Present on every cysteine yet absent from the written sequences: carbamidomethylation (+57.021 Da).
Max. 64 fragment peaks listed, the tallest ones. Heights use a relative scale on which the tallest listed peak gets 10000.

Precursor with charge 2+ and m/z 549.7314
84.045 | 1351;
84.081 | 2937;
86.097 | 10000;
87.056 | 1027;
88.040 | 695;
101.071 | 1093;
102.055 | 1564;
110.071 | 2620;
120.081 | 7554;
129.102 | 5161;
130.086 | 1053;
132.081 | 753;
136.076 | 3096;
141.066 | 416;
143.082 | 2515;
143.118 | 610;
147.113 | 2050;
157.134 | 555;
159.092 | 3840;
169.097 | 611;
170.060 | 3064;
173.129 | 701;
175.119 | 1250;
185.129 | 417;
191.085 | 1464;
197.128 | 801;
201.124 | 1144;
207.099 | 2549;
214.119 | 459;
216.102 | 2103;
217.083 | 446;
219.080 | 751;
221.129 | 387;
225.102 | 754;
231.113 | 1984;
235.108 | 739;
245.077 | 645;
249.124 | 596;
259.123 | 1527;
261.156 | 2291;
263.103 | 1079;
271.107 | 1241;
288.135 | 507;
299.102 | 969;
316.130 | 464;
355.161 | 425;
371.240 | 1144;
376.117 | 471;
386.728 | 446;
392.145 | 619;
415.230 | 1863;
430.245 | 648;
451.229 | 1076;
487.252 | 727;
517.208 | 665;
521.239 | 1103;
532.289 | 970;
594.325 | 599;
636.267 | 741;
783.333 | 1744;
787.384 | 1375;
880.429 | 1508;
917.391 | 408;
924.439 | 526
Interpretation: WEFDMENK (99%)
Calculated mass: 1097.4488 Da
Precursor error: -0.5 ppm
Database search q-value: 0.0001
Measured neutral mass: 1097.448 Da
Fragment matches:
| m/z | ion |
|---|---|
| 84.045 | Imm-E-H2O |
| 84.081 | Imm-K-NH3 |
| 87.056 | Imm-N |
| 88.040 | Imm-D |
| 102.055 | Imm-E |
| 120.081 | Imm-F |
| 129.102 | y1-H2O |
| 130.086 | y1-NH3 |
| 147.113 | y1 |
| 159.092 | Imm-W |
| 261.156 | y2 |
| 288.135 | a2 |
| 316.130 | b2 |
| 376.117 | internal-DME |
| 392.145 | internal-EFD |
| 521.239 | y4 |
| 636.267 | y5 |
| 783.333 | y6 |

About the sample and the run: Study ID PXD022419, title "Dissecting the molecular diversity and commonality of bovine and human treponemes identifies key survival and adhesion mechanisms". Sample conditions: organism: Treponema phagedenis; material: cell pellet. Peptides were generated by digestion with trypsin. The spectra were recorded on Q Exactive.